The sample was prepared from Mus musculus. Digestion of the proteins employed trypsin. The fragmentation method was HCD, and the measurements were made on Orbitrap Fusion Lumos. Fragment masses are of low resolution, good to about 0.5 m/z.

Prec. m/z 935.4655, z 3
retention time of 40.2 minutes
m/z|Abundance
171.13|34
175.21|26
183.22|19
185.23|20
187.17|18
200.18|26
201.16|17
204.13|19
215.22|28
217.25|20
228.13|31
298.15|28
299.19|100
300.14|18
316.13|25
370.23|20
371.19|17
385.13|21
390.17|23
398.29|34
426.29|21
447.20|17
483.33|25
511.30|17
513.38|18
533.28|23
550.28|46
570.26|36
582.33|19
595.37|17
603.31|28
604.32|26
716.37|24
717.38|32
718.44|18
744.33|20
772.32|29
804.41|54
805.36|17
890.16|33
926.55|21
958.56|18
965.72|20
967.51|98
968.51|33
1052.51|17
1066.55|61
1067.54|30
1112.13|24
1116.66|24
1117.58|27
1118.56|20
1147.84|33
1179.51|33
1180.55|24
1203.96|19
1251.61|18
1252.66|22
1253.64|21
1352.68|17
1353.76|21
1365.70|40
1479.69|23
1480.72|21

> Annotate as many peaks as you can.
175.21  y1
426.29  y3
513.38  y4
570.26  y5
717.38  y6
804.41  y7
967.51  y8
1066.55  y9
1179.51  y10
1365.70  y12
1479.69  y13
890.16  y16 2+
1112.13  y20 2+
1147.84  y21 2+
171.13  b2
299.19  b3
398.29  b4
511.30  b5
582.33  b6
1052.51  y19-H2O 2+
370.23  a4
483.33  a5
718.44  y6 isotope
805.36  y7 isotope
968.51  y8 isotope
1067.54  y9 isotope
1180.55  y10 isotope
1480.72  y13 isotope

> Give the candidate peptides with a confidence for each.
VAQVLATDLDEGLNGEIVYSFGSHNR
P(correct): 99%

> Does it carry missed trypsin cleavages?
No, none.

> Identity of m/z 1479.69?
That's y13 at m/z 1479.69, in other words the last 13 residues (NGEIVYSFGSHNR), charge 1+.

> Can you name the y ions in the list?
y1, y3, y4, y5, y6, y7, y8, y9, y10, y12, y13, y16, y20 and y21.

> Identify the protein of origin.
Protocadherin gamma-C3 (Pcdhgc3, Q91XX1), residues 263 to 288.